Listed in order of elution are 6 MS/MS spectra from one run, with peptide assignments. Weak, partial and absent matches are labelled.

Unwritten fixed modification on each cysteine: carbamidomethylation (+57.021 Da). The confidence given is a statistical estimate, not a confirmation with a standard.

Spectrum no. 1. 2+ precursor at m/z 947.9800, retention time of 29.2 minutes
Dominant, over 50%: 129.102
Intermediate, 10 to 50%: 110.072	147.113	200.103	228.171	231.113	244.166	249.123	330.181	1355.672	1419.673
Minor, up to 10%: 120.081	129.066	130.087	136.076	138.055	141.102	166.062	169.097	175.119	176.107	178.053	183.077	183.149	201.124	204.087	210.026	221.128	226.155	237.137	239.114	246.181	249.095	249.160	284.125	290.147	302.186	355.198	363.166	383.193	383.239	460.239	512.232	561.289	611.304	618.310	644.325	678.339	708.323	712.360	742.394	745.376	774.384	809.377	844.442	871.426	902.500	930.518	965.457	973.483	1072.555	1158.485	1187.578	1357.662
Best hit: FTVKPADVEVTM[+15.9949]TSEPK
Chance of being right: 0.99
Could also be: none
Modifications: oxidation on M12
Mass error: +3.2 ppm
Explained intensity: 68%
Source protein: Leucine-rich repeat-containing protein 37B (LRRC37B, Q96QE4)
Fragment ions: imm(F) 120.081, y1-H2O 129.102, y1-NH3 130.087, y1 147.113, a2 221.128, y2-H2O 226.155, b2-H2O 231.113, y2 244.166, b2 249.123, PAD internal 284.125, b3-H2O 330.181, y3-H2O 355.198, PADV internal 383.193, y4 460.239, PADVE internal 512.232, y5 561.289, PADVEV internal 611.304, y6-CH4SO 644.325, y6 708.323, y7-CH4SO 745.376, y14(2+) 774.384, y7 809.377, y8-CH4SO 844.442, y9-CH4SO 973.483, y10-CH4SO 1072.555, y11-CH4SO 1187.578, y13-CH4SO 1355.672, y13 1419.673

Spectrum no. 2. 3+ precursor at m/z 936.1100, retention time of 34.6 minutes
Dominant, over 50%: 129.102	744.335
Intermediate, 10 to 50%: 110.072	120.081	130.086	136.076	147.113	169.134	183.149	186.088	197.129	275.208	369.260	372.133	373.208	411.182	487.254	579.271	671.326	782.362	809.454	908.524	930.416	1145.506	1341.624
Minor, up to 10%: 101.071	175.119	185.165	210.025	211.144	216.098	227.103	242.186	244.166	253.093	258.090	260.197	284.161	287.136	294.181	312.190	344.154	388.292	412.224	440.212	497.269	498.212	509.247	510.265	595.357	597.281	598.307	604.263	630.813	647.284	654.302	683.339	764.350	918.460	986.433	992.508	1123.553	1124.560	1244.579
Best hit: CLHSVGQPLTGQGEPVSQWPCNPEK at M+1
Chance of being right: 0.90
Could also be: none
Modifications: only the fixed ones
Explained intensity: 70%
Source protein: Phosphoenolpyruvate carboxykinase [GTP], mitochondrial (PCK2, Q16822)
Fragment ions: imm(Q) 101.071, imm(H) 110.072, y1-H2O 129.102, y1-NH3 130.086, y1 147.113, PV-CO internal 169.134, PL-CO internal 183.149, GQ internal 186.088, PV internal 197.129, PL internal 211.144, SQ internal 216.098, EP internal 227.103, PC internal 258.090, PVS internal 284.161, TGQ internal 287.136, PLT-H2O internal 294.181, PLT internal 312.190, TGQG internal 344.154, PCN internal 372.133, y3 373.208, b3 411.182, b8(2+) 440.212, y4 487.254, PLTGQ internal 497.269, b4 498.212, b5-H2O 579.271, b5 597.281, b12-H2O(2+) 630.813, y5 647.284, b6 654.302, y6 744.335, y13(2+) 764.350, b7 782.362, y7 930.416, b9 992.508, y9 1145.506, y10 1244.579, y11 1341.624

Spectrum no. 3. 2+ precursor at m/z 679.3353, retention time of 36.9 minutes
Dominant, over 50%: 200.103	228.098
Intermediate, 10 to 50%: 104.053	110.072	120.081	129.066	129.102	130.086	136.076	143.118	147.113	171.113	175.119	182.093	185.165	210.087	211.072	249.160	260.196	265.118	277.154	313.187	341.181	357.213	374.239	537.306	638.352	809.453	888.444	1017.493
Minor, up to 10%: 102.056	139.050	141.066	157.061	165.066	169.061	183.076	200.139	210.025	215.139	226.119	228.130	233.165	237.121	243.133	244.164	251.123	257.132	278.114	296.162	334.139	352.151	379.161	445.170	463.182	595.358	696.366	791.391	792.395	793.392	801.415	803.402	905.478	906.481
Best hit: [+42.0106]-NALESYTYNIK
Chance of being right: 0.99
Could also be: none
Modifications: acetylation on the N-terminus
Mass error: -0.1 ppm
Explained intensity: 60%
Source protein: Heat shock-related 70 kDa protein 2 (HSPA2, P54652)
Fragment ions: imm(E) 102.056, a1 129.066, y1-H2O 129.102, y1-NH3 130.086, imm(Y) 136.076, y1 147.113, b1 157.061, a2 200.103, b2-H2O 210.087, b2-NH3 211.072, LE-CO internal 215.139, b2 228.098, YT-CO internal 237.121, LE internal 243.133, y2 260.196, YT internal 265.118, YN internal 278.114, a3 313.187, SYT-H2O internal 334.139, b3 341.181, SYT internal 352.151, y3-NH3 357.213, y3 374.239, TYN internal 379.161, y4 537.306, y5 638.352, y6 801.415, y7 888.444, y8 1017.493

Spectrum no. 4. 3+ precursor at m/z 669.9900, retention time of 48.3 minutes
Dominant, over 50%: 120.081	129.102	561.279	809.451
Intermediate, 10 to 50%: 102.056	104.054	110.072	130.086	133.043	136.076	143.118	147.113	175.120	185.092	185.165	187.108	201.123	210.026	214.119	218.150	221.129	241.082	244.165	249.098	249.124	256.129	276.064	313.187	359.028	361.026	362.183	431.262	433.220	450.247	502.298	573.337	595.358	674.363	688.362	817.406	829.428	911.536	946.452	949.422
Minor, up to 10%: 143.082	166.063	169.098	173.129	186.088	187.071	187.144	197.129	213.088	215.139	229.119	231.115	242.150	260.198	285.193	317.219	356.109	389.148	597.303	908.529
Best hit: [-17.0265]-QHLAQLCDIEEDAANVAK
Chance of being right: 0.99
Could also be: none
Modifications: cyclisation to pyroglutamate on the N-terminus
Mass error: +5.7 ppm
Explained intensity: 59%
Source protein: Thioredoxin domain-containing protein 3 (NME8, Q8N427)
Fragment ions: imm(E) 102.056, imm(H) 110.072, y1-H2O 129.102, y1-NH3 130.086, imm(C(cam)) 133.043, AA internal 143.082, y1 147.113, AN internal 186.088, DA internal 187.071, y2-NH3 201.123, NV internal 214.119, y2 218.150, DI internal 229.119, QL internal 242.150, b2 249.098, CD internal 276.064, LAQ internal 313.187, y3 317.219, b3 362.183, LCD internal 389.148, y4 431.262, b4 433.220, HLAQ internal 450.247, y5 502.298, b5 561.279, y6 573.337, b6 674.363, y7 688.362, y8 817.406, y9 946.452, b8 949.422

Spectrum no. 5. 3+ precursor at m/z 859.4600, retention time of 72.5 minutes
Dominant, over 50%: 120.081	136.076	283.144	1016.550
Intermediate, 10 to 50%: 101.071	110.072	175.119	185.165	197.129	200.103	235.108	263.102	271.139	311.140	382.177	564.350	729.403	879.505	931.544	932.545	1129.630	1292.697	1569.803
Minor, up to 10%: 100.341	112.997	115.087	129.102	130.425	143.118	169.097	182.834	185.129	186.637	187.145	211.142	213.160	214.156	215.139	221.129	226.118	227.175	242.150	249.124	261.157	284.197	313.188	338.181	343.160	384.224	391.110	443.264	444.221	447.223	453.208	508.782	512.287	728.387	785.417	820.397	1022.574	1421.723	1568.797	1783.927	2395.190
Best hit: FYAAQIVLTFEYLHSLDLIYR at M+1
Chance of being right: 0.90
Could also be: none
Modifications: none
Explained intensity: 80%
Fragment ions: imm(Q) 101.071, imm(H) 110.072, imm(F) 120.081, imm(Y) 136.076, y1 175.119, IV-CO internal 185.165, LT-CO internal 187.145, LT-H2O internal 197.129, AQ internal 200.103, IV internal 213.160, QI-CO internal 214.156, LT internal 215.139, TF-CO internal 221.129, LI internal 227.175, YA internal 235.108, QI internal 242.150, TF internal 249.124, AAQ internal 271.139, a2 283.144, b2 311.140, AQI internal 313.188, y2 338.181, b3 382.177, AAQI internal 384.224, b4 453.208, y8(2+) 508.782, y4 564.350, y7 879.505, y8 1016.550, y9 1129.630, y10 1292.697, y11 1421.723, y12 1568.797, y12 13C 1569.803, b15 1783.927

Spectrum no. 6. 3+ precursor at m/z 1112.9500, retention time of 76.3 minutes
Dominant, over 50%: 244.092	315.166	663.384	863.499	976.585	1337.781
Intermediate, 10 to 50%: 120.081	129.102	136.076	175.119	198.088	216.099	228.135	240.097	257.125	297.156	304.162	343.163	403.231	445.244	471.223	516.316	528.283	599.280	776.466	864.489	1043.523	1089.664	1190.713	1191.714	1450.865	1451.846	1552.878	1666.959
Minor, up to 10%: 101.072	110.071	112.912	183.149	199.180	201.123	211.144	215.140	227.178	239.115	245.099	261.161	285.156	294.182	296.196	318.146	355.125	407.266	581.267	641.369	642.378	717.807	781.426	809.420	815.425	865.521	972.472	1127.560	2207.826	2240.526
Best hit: DAGVQQPIYATISAGVVNTIFTLLSLFLVER at M+1
Chance of being right: 0.70
Could also be: DAGVQQPIYATISAGVVN[+0.9840]TIFTLLSLFLVER, 0.15
The extra dalton could be deamidation or an isotope peak.
Source protein: Solute carrier family 2, facilitated glucose transporter member 14 (SLC2A14, Q8TDB8)
Fragment ions, taking the likeliest candidate: imm(Q) 101.072, imm(F) 120.081, imm(Y) 136.076, y1 175.119, PI-CO internal 183.149, IS internal 201.123, PI internal 211.144, TI internal 215.140, a3 216.099, VQ internal 228.135, b3 244.092, QQ internal 257.125, IF internal 261.161, GVQ internal 285.156, y2 304.162, a4 315.166, b4 343.163, y3 403.231, PIYA internal 445.244, b5 471.223, y4 516.316, b6-H2O 581.267, b6 599.280, y5 663.384, y6 776.466, a8 781.426, b8 809.420, y7 863.499, b9 972.472, y8 976.585, b10 1043.523, y9 1089.664, y10 1190.713, y10 13C 1191.714, y11 1337.781, y12 1450.865

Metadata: Taxonomy: Homo sapiens. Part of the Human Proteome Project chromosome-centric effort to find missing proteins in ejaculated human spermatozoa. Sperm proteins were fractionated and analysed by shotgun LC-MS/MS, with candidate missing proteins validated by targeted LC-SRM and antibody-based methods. Experimental condition: material: ejaculated spermatozoa. The digesting enzyme was trypsin. Note that fragmentation was by HCD.